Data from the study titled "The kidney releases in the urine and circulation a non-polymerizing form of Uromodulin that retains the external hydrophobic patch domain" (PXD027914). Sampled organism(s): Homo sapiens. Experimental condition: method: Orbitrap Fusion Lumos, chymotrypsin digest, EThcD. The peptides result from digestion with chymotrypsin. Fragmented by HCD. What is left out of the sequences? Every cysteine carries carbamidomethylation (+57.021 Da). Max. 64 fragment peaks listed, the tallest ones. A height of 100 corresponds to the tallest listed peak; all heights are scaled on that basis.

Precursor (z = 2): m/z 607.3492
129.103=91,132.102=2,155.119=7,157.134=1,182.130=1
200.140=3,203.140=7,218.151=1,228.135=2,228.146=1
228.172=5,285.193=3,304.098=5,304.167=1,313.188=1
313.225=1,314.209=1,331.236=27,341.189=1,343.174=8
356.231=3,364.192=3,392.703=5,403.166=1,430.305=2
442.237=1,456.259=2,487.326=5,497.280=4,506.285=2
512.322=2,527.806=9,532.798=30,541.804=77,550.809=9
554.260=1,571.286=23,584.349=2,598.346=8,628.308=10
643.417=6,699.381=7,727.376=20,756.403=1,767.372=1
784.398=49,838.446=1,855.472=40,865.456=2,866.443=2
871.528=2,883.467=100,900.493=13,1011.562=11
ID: RADLDGVGVKAL [firm]
Elemental formula: C52H92N16O17
Calculated monoisotopic mass: 1212.6826 Da
Precursor error: +1.0 ppm
Explained intensity: 76%
Cleavages seen: 10 of 11
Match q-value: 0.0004
Protein: Pro-epidermal growth factor (EGF, P01133)
Protein positions: 184-195
Protein's organism: Homo sapiens
Stretches of unproven order: R1-A2
Fragment ions: 883.47 b9 | 541.80 b11++ | 784.40 b8 | 855.47 a9 | 532.80 b11-H2O++ | 331.24 y3 | 571.29 b5 | 727.38 b7 | 1011.56 b10 | 628.31 b6 | 598.35 p-H2O++ | 343.17 b3 | 699.38 a7 | 203.14 y2 | 643.42 y7 | 392.70 b8++ | 228.17 VK internal | 487.33 y5 | 497.28 b10-H2O++ | 200.14 KA internal | 356.23 GVKA internal | 364.19 b7++ | 285.19 GVK internal | 132.10 y1 | 871.53 y9 | 506.29 b10++ | 866.44 b9-NH3 | 865.46 b9-H2O | 430.31 y4 | 456.26 b4 | 756.40 a8 | 313.23 y3-H2O | 767.37 b8-NH3 | 228.15 b2 | 442.24 b9++ | 554.26 b5-NH3 | 314.21 y3-NH3 | 313.19 GVGV internal